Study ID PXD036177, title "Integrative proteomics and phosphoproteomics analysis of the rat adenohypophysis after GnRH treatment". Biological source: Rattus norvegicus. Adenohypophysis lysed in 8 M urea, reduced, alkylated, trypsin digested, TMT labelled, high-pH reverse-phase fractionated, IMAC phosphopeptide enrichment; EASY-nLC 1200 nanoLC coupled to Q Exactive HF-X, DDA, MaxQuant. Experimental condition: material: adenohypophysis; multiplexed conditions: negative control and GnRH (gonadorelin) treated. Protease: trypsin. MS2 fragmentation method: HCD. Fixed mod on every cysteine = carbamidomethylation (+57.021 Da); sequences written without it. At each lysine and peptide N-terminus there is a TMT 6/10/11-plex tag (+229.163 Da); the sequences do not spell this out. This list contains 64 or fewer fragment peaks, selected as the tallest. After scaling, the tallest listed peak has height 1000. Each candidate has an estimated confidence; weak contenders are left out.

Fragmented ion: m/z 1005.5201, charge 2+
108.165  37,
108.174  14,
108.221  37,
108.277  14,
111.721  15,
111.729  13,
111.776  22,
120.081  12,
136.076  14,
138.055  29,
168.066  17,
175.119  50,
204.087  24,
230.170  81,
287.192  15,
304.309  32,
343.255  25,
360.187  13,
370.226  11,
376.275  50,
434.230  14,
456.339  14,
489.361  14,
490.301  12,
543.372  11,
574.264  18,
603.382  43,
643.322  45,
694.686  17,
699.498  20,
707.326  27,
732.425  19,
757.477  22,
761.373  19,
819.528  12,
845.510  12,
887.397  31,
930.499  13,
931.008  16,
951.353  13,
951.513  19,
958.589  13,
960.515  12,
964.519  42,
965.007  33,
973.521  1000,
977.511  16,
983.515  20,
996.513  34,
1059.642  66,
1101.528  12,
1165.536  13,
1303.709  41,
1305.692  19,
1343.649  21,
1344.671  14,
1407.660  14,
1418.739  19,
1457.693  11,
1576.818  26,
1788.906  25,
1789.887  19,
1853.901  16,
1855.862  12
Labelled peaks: y1 at 175.119 | y4 at 490.301 | y5 at 603.382 | y6 at 732.425 | y7 at 845.510 | y8 at 958.589 | y9 at 1059.642 | y11 at 1303.709 | y12 at 1418.739 | y14 at 1576.818 | b1 at 287.192 | b2 at 434.230 | b5 at 707.326 | b9 at 1165.536 | b11 at 1407.660 | y3-NH3 at 360.187 | b5-CH4SO at 643.322 | b7-CH4SO at 887.397 | b9-CH4SO at 1101.528 | b11-CH4SO at 1343.649 | p-CH4SO^2 at 973.521 | p-H2O^2 at 996.513 | whole tag at 230.170
Candidates, best first:
#1 GM[Oxidation]GTDEDTLIEILTTR - 0.99
Molecular formula: C81[13C]4H145N20[15N]O32S
Mass error: +3.3 ppm
Cleavages seen: 11 of 15
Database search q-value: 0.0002
Order not shown by the fragments: G3-T4, E6-D7, L13-T15